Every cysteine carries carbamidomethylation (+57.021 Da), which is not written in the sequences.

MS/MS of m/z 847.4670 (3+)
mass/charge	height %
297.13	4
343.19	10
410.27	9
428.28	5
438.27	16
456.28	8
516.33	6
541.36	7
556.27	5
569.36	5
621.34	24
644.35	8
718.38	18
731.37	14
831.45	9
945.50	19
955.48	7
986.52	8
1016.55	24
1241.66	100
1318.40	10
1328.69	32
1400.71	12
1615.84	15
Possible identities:
1. AGITILPLFSQASPQANLSDDLIR: 0.90
Elemental formula: C113H186N30O36
Peak assignments:
438.27,b5-18
456.28,b5
516.33,y4
569.36,b6
621.34,y11^2
644.35,internal PLFSQA
718.38,y6
831.45,y7
945.50,y8
986.52,y18^2
1016.55,y9
1241.66,y11
1328.69,y12

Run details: The sample comes from Arabidopsis thaliana. The sample: strain: Col-0; time: 2.5 weeks growth; medium: soil, 16 hour photoperiod. The sample was digested using trypsin. MS/MS acquired on Q Exactive.